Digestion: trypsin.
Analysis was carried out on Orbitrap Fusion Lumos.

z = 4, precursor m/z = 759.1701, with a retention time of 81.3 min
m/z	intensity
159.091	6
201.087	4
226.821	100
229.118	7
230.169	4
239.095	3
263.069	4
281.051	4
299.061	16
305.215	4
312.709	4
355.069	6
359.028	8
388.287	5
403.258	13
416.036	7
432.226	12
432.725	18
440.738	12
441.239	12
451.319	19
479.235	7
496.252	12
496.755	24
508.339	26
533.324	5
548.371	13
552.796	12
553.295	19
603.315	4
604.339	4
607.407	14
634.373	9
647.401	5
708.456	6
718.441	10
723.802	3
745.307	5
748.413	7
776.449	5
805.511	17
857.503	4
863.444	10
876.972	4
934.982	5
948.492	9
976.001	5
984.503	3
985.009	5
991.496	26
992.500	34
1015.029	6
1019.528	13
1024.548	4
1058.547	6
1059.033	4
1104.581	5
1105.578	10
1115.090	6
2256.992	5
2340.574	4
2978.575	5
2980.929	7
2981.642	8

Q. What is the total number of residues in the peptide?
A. Residues: 20.

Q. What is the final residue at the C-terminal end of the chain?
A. Lysine, written K.

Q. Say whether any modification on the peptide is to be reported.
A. Yes, namely a TMTpro tag on the N-terminus, deamidation on N10, a TMTpro tag on K11 and a TMTpro tag on K20.

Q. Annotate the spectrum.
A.
m/z 508.339: y2
m/z 451.319: y1
m/z 805.511: y5
m/z 607.407: y3
m/z 403.258: y5++
m/z 548.371: a3
m/z 1019.528: b8
m/z 948.492: b7
m/z 159.091: W immonium
m/z 708.456: y4
m/z 1115.090: b15++
m/z 1058.547: b14++
m/z 647.401: b4
m/z 976.001: b13-H2O++
m/z 985.009: b13++
m/z 776.449: b5
m/z 305.215: whole tag
m/z 876.972: b11++

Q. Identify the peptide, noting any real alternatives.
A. [+304.2071]-LGTAEGDAWN[+0.9840]K[+304.2071]DTFIPTVGK[+304.2071] (strong, 95%)

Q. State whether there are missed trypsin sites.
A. Number missed: 1, directly after K11.

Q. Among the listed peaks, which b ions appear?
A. b4, b5, b7, b8, b11, b13, b14 and b15.